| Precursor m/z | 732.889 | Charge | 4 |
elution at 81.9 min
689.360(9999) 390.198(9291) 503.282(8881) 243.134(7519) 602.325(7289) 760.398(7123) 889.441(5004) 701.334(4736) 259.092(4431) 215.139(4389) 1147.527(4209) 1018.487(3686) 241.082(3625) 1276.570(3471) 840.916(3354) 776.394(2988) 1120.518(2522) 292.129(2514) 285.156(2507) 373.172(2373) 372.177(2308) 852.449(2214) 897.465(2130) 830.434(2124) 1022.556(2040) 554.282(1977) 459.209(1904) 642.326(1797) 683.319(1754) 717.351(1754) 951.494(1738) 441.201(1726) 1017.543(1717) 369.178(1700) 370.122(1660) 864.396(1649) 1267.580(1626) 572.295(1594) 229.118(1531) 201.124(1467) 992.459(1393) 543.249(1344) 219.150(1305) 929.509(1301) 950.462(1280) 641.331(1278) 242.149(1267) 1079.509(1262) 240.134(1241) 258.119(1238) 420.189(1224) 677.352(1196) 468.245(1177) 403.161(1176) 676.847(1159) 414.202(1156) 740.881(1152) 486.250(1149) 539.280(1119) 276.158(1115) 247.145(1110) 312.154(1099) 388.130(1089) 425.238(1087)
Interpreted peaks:
602.325  y6
717.351  y7 +D
830.434  y8 +I
929.509  y9 +V
641.331  y13^2
676.847  y14^2 +A
740.881  y15^2 +Q
776.394  y16^2 +A
840.916  y17^2 +E
897.465  y18^2 +L
243.134  b2 +EL
852.449  b8
1022.556  b10 +VA
215.139  a2
242.149  int(AAV)
369.178  int(PEAA)
425.238  int(VIDP)
468.245  int(LQPE)
539.280  int(PEAAVA)
677.352  y14^2 13C
Peptide call: ELLQPEAAVALLEAQAGTGHVIDPATSAR - 90%
Share of listed intensity explained: 29%
Taxon: Bos taurus
Precursor neutral mass: 2927.527 Da

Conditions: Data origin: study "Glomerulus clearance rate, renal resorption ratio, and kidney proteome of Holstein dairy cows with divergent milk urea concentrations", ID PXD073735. Sample origin: Bos taurus. Sample conditions: strain: German Holstein; material: kidney cortex and medulla; medium: total mixed ration, 15% crude protein. The peptides come from proteins digested with trypsin. MS used: Q Exactive HF.